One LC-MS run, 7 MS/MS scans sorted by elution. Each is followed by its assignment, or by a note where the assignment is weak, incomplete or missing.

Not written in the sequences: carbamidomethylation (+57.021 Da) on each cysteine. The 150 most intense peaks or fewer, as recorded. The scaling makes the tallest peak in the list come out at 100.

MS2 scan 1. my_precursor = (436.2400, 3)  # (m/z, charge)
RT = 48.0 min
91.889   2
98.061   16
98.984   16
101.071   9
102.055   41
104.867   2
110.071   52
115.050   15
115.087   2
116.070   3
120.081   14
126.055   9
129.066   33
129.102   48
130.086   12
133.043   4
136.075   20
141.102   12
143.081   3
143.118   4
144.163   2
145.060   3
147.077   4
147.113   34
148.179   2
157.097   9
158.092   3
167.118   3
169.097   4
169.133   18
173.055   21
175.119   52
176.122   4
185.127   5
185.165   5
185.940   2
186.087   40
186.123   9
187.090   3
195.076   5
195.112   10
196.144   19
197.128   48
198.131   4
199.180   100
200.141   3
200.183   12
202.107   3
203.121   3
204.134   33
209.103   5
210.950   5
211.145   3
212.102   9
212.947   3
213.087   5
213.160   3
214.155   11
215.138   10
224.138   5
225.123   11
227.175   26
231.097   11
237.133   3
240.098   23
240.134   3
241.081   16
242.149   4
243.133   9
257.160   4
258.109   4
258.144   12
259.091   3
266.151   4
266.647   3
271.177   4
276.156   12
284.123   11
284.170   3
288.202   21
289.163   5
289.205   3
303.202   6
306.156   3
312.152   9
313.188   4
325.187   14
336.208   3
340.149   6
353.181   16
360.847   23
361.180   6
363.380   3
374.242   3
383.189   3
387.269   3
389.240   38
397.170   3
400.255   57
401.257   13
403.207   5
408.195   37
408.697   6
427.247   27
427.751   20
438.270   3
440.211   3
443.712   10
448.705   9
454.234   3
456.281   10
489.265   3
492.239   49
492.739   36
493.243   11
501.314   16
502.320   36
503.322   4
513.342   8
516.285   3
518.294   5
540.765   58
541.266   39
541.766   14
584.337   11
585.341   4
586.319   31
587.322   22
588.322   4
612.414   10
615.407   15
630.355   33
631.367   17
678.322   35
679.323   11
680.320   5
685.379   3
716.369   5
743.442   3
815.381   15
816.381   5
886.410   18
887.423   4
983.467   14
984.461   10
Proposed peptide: LLPPAHCETLR (0.90)
PTMs: only the fixed ones
Explained intensity: 38%
Bond coverage: 8 of 10
Residues whose order the peaks leave open: E8-T9
Assignments: {"102.06": "imm(E)", "110.07": "imm(H)", "133.04": "imm(C(cam))", "158.09": "y1-NH3", "175.12": "y1", "176.12": "y1 isotope", "186.12": "y3-H2O(2+)", "199.18": "a2", "200.18": "a2 isotope", "227.18": "b2", "266.15": "int. PPA", "271.18": "y2-NH3", "288.20": "y2", "289.21": "y2 isotope", "306.16": "int. PAH", "360.85": "y9(3+)", "361.18": "y9(3+) isotope", "403.21": "int. PPAH", "408.20": "y6(2+)", "408.70": "y6(2+) isotope", "443.71": "y7(2+)", "492.24": "y8(2+)", "492.74": "y8(2+) isotope", "493.24": "y8(2+) 2nd isotope", "518.29": "y4", "540.77": "y9(2+)", "541.27": "y9(2+) isotope", "541.77": "y9(2+) 2nd isotope", "678.32": "y5", "679.32": "y5 isotope", "680.32": "y5 2nd isotope", "815.38": "y6", "816.38": "y6 isotope", "886.41": "y7", "983.47": "y8"}

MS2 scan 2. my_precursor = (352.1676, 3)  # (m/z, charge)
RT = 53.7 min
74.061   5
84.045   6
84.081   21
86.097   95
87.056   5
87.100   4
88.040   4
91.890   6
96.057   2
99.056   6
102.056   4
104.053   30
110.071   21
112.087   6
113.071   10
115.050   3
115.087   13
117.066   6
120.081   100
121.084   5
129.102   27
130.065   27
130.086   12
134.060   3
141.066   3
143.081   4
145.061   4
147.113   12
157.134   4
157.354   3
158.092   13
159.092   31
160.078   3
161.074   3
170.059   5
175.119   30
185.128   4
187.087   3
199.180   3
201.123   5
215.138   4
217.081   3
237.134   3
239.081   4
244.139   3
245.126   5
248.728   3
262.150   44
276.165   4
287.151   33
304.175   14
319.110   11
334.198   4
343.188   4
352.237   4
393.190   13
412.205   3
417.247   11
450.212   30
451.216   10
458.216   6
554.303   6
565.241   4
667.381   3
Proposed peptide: FRWN(deam)GMSR (0.99)
PTMs: deamidation on N4
Explained intensity: 49%
Bond coverage: 6 of 7
Residues whose order the peaks leave open: F1-R2
Assignments: {"104.05": "imm(M)", "112.09": "imm(R-NH3)", "120.08": "imm(F)", "121.08": "imm(F) isotope", "158.09": "y1-NH3", "159.09": "imm(W)", "175.12": "y1", "244.14": "y2-H2O", "245.13": "y2-NH3", "262.15": "y2", "287.15": "b2-NH3", "304.18": "b2", "343.19": "int. RW", "393.19": "y3", "450.21": "y4", "451.22": "y4 isotope", "458.22": "int. RWN(deam)", "565.24": "y5"}

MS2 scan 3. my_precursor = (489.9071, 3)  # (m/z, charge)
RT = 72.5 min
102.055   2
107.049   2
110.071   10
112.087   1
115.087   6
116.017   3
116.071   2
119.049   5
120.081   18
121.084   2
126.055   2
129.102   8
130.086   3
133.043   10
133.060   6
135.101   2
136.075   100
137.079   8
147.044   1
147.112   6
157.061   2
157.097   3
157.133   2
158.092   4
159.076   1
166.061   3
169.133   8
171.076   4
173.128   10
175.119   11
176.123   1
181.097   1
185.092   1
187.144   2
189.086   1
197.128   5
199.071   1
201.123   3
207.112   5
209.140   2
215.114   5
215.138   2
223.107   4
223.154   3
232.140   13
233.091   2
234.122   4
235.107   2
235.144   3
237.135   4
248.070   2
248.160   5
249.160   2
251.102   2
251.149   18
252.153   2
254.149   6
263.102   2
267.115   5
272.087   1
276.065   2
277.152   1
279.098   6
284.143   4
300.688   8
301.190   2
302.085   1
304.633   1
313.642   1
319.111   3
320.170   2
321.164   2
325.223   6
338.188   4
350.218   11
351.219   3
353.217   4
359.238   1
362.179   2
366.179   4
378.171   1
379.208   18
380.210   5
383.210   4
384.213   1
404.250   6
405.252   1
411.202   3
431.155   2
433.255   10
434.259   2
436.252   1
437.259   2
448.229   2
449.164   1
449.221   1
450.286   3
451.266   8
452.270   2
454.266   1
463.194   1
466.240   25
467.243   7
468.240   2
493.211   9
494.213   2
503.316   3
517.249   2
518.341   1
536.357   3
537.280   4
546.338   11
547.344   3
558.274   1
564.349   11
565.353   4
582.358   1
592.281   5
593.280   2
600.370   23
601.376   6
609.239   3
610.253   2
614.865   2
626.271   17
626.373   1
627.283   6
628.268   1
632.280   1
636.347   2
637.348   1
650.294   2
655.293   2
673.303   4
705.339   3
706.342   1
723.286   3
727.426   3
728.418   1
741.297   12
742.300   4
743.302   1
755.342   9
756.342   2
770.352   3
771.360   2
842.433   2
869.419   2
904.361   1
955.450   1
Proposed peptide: LHVTLYN(deam)CSFGR (0.99)
PTMs: deamidation on N7
Explained intensity: 60%
Bond coverage: 10 of 11
Residues whose order the peaks leave open: L1-H2
Assignments: {"110.07": "imm(H)", "112.09": "imm(R-NH3)", "120.08": "imm(F)", "121.08": "imm(F) isotope", "133.04": "imm(C(cam))", "136.08": "imm(Y)", "137.08": "imm(Y) isotope", "158.09": "y1-NH3", "173.13": "int. VT-CO", "175.12": "y1", "176.12": "y1 isotope", "187.14": "int. TL-CO", "197.13": "int. TL-H2O", "201.12": "int. VT", "207.11": "int. SF-CO", "209.14": "int. HV-CO", "215.11": "y2-NH3", "215.14": "int. TL", "223.15": "a2", "232.14": "y2", "235.11": "int. SF", "237.14": "int. HV", "248.07": "int. CS", "249.16": "int. LY-CO", "251.10": "int. YN(deam)-CO", "251.15": "b2", "252.15": "b2 isotope", "276.07": "int. N(deam)C", "277.15": "int. LY", "279.10": "int. YN(deam)", "304.63": "y5-H2O(2+)", "313.64": "y5(2+)", "350.22": "b3", "351.22": "b3 isotope", "362.18": "y3-NH3", "379.21": "y3", "380.21": "y3 isotope", "433.26": "b4-H2O", "434.26": "b4-H2O isotope", "448.23": "y4-H2O", "451.27": "b4", "452.27": "b4 isotope", "466.24": "y4", "467.24": "y4 isotope", "536.36": "a5", "546.34": "b5-H2O", "547.34": "b5-H2O isotope", "564.35": "b5", "565.35": "b5 isotope", "609.24": "y5-NH3", "626.27": "y5", "723.29": "y6-H2O", "741.30": "y6", "742.30": "y6 isotope", "743.30": "y6 2nd isotope", "842.43": "b7", "904.36": "y7"}

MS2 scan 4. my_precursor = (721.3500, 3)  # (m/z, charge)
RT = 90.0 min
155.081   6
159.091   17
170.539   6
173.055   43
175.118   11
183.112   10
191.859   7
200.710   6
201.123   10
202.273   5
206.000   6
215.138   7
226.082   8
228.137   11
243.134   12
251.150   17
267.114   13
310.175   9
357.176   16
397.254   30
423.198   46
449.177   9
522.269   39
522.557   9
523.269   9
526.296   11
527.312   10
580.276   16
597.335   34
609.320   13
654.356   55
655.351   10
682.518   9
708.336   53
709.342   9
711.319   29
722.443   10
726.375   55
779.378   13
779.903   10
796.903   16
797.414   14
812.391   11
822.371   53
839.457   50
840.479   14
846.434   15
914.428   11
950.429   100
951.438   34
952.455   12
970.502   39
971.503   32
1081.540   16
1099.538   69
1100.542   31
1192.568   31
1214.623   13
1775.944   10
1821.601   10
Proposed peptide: (carb)-ELHVGENQIEMLEAEHLK (0.90)
PTMs: carbamylation on the N-terminus
Explained intensity: 65%
Bond coverage: 13 of 17
Residues whose order the peaks leave open: L2-H3, G5-E6, H16-K18
Assignments: {"173.06": "b1", "215.14": "int. IE-CO", "243.13": "int. IE", "251.15": "int. LH", "397.25": "y3", "423.20": "b3", "522.27": "b4", "523.27": "b4 isotope", "526.30": "y4", "597.34": "y5", "708.34": "b6", "709.34": "b6 isotope", "726.38": "y6", "812.39": "y14-NH3(2+)", "822.37": "b7", "839.46": "y7", "950.43": "b8", "951.44": "b8 isotope", "970.50": "y8", "971.50": "y8 isotope", "1081.54": "y9-H2O", "1099.54": "y9", "1100.54": "y9 isotope", "1192.57": "b10"}

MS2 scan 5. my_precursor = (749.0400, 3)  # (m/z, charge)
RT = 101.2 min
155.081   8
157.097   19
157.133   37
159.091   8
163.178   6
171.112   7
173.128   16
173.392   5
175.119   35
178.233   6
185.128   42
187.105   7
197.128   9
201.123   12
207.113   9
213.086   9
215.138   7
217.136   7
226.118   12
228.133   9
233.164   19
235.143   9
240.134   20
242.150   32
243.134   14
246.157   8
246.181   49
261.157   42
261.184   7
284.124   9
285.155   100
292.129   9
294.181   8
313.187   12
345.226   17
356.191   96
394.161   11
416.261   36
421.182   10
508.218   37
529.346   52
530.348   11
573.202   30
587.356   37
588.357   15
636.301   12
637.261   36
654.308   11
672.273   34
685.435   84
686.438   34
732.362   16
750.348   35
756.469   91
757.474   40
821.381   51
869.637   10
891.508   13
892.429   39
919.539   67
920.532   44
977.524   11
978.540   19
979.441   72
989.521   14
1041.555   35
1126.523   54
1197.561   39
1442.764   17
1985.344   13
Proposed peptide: LFTEYPCGSGNVYAGVLAVAR isolated at M+1 (0.45); alternatively LFTEYPCGSGN(deam)VYAGVLAVAR (0.45)
Either deamidation, or the instrument picked a heavier isotope.
Assignments (best match): {"175.12": "y1", "228.13": "int. AGV", "233.16": "a2", "242.15": "int. AVA", "246.16": "y2", "261.16": "b2", "292.13": "int. YAG", "345.23": "y3", "394.16": "int. TEY", "416.26": "y4", "529.35": "y5", "530.35": "y5 isotope", "636.30": "b5-H2O", "654.31": "b5", "685.44": "y7", "686.44": "y7 isotope", "756.47": "y8", "757.47": "y8 isotope", "919.54": "y9"}

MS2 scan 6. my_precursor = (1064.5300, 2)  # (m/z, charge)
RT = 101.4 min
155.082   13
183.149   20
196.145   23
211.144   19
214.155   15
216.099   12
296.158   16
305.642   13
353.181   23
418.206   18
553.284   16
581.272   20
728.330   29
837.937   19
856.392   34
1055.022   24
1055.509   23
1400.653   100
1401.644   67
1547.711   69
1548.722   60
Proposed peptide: QLAGPLFSENTLQFYNER isolated at M+1 (0.90)
PTMs: none
Explained intensity: 89%
Bond coverage: 6 of 17
Residues whose order the peaks leave open: Q1-L6, S8-L12, N16-R18
Assignments: {"155.08": "int. GP", "183.15": "int. PL-CO", "211.14": "int. PL", "214.16": "a2", "216.10": "int. NT", "296.16": "b3-NH3", "353.18": "b4-NH3", "418.21": "y3", "581.27": "y4", "728.33": "y5", "856.39": "y6", "1055.02": "prec-H2O(2+)", "1055.51": "prec-NH3(2+)", "1400.65": "y11", "1401.64": "y11 isotope", "1547.71": "y12", "1548.72": "y12 isotope"}

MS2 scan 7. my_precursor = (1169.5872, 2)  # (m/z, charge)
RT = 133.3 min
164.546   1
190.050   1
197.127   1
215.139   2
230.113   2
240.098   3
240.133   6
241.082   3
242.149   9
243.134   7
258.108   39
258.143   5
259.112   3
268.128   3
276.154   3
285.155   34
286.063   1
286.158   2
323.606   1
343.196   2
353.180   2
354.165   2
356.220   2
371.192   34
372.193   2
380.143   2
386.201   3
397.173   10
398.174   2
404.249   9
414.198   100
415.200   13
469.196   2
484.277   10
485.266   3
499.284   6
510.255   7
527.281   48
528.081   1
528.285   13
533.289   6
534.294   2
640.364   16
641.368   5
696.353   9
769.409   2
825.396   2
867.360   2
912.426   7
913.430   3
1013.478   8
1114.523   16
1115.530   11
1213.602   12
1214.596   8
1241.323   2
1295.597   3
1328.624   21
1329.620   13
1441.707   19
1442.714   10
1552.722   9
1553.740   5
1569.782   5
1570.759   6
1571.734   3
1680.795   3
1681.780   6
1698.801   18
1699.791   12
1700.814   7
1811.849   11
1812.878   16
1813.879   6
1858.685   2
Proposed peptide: (carb)-IQEIIEQLDVTTSEYEKEK (0.99)
PTMs: carbamylation on the N-terminus
Explained intensity: 87%
Bond coverage: 16 of 18
Residues whose order the peaks leave open: I1-Q2, E18-K19
Assignments: {"215.14": "int. EI-CO", "230.11": "int. QE-CO", "240.10": "int. QE-H2O", "242.15": "int. QL", "243.13": "int. EI", "258.11": "int. QE", "258.14": "y2-H2O", "259.11": "int. QE isotope", "268.13": "b2-NH3", "276.15": "y2", "285.16": "b2", "286.16": "b2 isotope", "353.18": "int. QEI-H2O", "371.19": "int. QEI", "372.19": "int. QEI isotope", "380.14": "int. SEY", "386.20": "a3", "397.17": "b3-NH3", "398.17": "b3-NH3 isotope", "404.25": "y3", "414.20": "b3", "415.20": "b3 isotope", "484.28": "int. QEII", "499.28": "a4", "510.26": "b4-NH3", "527.28": "b4", "528.29": "b4 isotope", "533.29": "y4", "534.29": "y4 isotope", "640.36": "b5", "641.37": "b5 isotope", "696.35": "y5", "769.41": "b6", "825.40": "y6", "912.43": "y7", "913.43": "y7 isotope", "1013.48": "y8", "1114.52": "y9", "1115.53": "y9 isotope", "1213.60": "y10", "1214.60": "y10 isotope", "1328.62": "y11", "1329.62": "y11 isotope", "1441.71": "y12", "1442.71": "y12 isotope", "1552.72": "y13-NH3", "1569.78": "y13", "1680.80": "y14-H2O", "1681.78": "y14-NH3", "1698.80": "y14", "1699.79": "y14 isotope"}

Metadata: The origin of the sample is Homo sapiens. Experimental condition: material: cultured cells; fraction: HILIC fraction 12. Enzyme used for proteolysis: trypsin. Fragmented using HCD.